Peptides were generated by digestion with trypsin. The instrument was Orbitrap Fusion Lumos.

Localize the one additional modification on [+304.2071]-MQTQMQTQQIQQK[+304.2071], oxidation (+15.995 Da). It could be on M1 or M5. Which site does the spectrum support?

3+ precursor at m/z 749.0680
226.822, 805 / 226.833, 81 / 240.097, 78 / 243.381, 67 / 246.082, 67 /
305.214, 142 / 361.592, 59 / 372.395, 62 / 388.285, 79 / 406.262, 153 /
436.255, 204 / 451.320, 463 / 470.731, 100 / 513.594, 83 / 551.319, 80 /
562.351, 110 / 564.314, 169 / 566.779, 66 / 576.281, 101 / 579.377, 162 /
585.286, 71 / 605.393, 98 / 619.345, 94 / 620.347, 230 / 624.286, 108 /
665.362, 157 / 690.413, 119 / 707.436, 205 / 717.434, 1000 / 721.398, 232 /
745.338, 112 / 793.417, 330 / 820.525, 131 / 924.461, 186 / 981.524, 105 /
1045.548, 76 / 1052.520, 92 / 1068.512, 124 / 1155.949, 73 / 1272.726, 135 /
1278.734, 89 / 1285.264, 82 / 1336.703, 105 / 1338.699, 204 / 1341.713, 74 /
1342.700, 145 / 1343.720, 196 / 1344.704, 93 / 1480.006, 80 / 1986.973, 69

Checked against b1 at 436.255, b2 at 564.314 and b4 at 793.417: M5 fits, no fit for M1. The modification resides on M5; written in full, [+304.2071]-MQTQM[+15.9949]QTQQIQQK[+304.2071].

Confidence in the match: confident, 99%
What each peak is:
intact tag: 305.214
b1: 436.255
y1: 451.320
y2-NH3: 562.351
b2: 564.314
y2: 579.377
b3: 665.362
y3-NH3: 690.413
y3: 707.436
b4: 793.417
y4: 820.525
b6: 1068.512